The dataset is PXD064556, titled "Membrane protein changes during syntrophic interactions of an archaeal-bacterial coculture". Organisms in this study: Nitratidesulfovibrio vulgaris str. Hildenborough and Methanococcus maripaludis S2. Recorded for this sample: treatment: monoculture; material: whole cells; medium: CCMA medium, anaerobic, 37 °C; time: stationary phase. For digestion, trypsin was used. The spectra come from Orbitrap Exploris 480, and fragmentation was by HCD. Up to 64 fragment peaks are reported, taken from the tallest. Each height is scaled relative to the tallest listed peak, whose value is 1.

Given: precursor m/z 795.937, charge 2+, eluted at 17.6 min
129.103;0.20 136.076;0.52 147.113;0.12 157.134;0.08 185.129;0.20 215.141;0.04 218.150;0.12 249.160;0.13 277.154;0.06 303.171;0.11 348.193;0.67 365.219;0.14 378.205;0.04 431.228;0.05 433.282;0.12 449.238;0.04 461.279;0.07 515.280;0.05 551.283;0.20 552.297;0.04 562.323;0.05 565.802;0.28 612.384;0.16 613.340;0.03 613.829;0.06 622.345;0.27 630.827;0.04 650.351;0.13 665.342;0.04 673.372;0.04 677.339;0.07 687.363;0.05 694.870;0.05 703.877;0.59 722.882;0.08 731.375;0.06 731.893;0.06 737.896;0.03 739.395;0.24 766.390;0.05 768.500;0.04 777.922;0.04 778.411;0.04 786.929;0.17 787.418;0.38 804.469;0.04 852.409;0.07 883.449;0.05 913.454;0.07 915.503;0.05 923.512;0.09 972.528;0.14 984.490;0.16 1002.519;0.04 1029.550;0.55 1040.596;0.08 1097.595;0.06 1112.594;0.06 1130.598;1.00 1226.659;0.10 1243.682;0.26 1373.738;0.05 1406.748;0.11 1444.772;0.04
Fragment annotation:
ion	m/z
y1	147.113
y2	218.150
y3	365.219
y5	551.283
y6	650.351
y7	787.418
y8	915.503
y9	972.528
y10	1029.550
y10(2+)	515.280
y11	1130.598
y11(2+)	565.802
y12	1243.682
y12(2+)	622.345
y13	1406.748
y13(2+)	703.877
y14(2+)	739.395
b2	185.129
b3	348.193
b4	461.279
b5	562.323
b8	804.469
b10	1040.596
b12	1226.659
b12(2+)	613.829
b13	1373.738
b13(2+)	687.363
b14	1444.772
b14(2+)	722.882
y1-18	129.103
y11-18	1112.594
y12-18(2+)	613.340
y13-18(2+)	694.870
b9-18	923.512
a2	157.134
a4	433.282
p-18(2+)	786.929
internal-IT	215.141
internal-YI-28	249.160
internal-YI	277.154
internal-YIT	378.205
internal-AYIT	449.238
Y immonium	136.076
Sequence: LAYITGGKHVGEFAK (almost certain)
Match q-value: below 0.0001
Protein: Small ribosomal subunit protein eS4 (rps4e, P62428)
Location: 187-201